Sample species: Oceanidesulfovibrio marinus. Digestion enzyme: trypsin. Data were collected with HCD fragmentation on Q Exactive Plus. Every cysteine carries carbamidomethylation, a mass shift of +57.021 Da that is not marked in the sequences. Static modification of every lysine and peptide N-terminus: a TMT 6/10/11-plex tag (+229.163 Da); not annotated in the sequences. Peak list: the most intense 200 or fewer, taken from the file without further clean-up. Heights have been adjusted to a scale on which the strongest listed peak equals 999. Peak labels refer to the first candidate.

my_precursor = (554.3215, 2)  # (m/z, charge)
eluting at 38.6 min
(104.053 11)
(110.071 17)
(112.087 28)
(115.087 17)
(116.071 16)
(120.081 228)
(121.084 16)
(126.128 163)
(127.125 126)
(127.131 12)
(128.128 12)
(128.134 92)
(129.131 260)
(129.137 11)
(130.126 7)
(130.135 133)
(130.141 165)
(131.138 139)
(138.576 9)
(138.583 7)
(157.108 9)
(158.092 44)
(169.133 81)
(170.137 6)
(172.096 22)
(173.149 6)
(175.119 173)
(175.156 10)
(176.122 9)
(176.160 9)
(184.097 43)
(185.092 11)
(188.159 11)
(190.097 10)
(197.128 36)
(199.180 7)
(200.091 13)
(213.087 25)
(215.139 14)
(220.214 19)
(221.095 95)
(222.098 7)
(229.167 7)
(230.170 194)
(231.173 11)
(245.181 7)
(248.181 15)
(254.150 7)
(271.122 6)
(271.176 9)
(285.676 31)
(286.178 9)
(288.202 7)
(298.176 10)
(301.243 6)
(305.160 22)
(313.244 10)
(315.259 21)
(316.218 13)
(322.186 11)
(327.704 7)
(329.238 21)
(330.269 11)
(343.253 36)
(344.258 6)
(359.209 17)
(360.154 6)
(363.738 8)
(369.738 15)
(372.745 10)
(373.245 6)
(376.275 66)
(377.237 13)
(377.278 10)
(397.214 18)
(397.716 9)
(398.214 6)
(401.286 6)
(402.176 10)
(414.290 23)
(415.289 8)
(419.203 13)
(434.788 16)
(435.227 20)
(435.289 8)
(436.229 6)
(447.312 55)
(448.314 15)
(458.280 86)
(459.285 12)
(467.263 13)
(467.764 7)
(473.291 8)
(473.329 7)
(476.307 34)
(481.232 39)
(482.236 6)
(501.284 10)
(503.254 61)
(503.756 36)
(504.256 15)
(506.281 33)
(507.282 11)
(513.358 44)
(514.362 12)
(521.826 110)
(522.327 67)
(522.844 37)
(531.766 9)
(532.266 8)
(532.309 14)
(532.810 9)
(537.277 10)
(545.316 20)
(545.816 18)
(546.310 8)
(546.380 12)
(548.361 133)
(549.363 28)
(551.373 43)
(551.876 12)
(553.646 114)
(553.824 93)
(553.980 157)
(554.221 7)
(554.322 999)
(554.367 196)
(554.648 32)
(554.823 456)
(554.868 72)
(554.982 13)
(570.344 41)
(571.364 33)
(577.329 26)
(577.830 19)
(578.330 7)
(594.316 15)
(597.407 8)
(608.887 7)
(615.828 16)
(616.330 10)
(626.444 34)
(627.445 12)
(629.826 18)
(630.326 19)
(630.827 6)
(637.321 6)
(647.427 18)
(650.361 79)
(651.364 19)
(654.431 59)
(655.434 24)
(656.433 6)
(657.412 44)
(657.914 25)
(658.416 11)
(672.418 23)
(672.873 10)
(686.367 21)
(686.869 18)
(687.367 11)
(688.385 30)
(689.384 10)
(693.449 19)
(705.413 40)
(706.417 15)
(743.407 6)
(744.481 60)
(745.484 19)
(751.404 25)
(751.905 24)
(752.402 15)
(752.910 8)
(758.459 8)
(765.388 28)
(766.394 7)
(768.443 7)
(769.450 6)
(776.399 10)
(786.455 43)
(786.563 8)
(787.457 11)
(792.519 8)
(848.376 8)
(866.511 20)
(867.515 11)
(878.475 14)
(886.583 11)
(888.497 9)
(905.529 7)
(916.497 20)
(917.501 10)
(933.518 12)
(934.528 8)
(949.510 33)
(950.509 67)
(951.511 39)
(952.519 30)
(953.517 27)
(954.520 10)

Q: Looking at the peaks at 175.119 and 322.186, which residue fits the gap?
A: A gap of 147.067 fits phenylalanine (F), residue mass 147.068.

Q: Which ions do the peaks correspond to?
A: y1 +R = 175.12; y2 +F = 322.19; y4 +TN = 537.28; y5 +L = 650.36; y6 +D = 765.39; b1 +L = 343.25; b2 +D = 458.28; b3 +L = 571.36; b4 +T = 672.42; b5 +N = 786.46; b6 +F = 933.52; y1-H2O = 157.11; y1-NH3 = 158.09; y2-NH3 = 305.16; y3-NH3 = 419.20; b5-H2O = 768.44; b6-NH3 = 916.50; a1 = 315.26; a5 = 758.46; a6 = 905.53; precursor-H2O^2 = 545.32; precursor^2 = 554.32; R-NH3 immonium = 112.09; F immonium = 120.08; tag ion = 230.17; tag reporter = 126.13; tag reporter = 127.13; tag reporter = 127.13; tag reporter = 128.13; tag reporter = 128.13; tag reporter = 129.13; tag reporter = 129.14; tag reporter = 130.14; tag reporter = 130.14; tag reporter = 131.14; F immonium 13C = 121.08; y1 13C = 176.12; tag ion 13C = 231.17; b1 13C = 344.26; b2 13C = 459.29; precursor-H2O^2 13C = 545.82; precursor^2 13C = 554.82; y5 13C = 651.36; y6 13C = 766.39; b5-H2O 13C = 769.45; b5 13C = 787.46; b6-NH3 13C = 917.50; b6 13C = 934.53

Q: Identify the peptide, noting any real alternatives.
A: LDLTNFR 99%

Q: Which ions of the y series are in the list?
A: y1, y2, y4, y5 and y6.